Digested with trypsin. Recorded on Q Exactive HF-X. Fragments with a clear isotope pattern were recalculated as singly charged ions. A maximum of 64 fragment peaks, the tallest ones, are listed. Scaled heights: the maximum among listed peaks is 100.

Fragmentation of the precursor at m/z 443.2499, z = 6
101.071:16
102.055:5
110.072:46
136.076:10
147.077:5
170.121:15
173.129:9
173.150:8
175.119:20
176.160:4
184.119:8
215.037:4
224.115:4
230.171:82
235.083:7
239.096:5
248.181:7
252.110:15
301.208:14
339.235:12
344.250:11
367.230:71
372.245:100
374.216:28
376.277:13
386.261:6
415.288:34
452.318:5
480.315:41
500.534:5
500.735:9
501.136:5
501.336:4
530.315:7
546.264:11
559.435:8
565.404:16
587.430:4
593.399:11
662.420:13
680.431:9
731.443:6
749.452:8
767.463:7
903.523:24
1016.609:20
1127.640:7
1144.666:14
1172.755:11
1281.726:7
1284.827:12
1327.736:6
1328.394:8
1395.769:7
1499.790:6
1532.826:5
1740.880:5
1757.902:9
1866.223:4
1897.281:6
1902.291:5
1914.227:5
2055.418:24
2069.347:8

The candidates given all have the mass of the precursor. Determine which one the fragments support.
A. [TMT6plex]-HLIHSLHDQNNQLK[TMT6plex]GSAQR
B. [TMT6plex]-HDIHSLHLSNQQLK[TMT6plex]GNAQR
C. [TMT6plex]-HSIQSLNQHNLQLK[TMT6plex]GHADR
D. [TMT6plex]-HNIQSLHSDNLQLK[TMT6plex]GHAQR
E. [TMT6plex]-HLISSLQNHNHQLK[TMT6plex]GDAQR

Answer: E
Totals of matched b and y ions: 6 for A, 4 for B, 3 for C, 4 for D and 15 for E.

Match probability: 99%
Peak annotations: imm(Q) (101.07), imm(H) (110.07), y(1) (175.12), b(1)^2+ (184.12), int(NH-28) (224.12), whole tag (230.17), int(NH) (252.11), a(1) (339.24), b(1) (367.23), y(3) (374.22), int(K[TMT6plex]G) (415.29), a(2) (452.32), b(2) (480.32), int(K[TMT6plex]GD) (530.32), y(5) (546.26), a(3) (565.40), b(3) (593.40), b(4)-18 (662.42), b(4) (680.43), b(5)-18 (749.45), b(5) (767.46), y(6) (903.52), y(7) (1016.61), y(8)-17 (1127.64), y(8) (1144.67), y(9) (1281.73), p^2+ (1327.74), y(10) (1395.77), y(11) (1532.83), y(13)-17 (1757.90)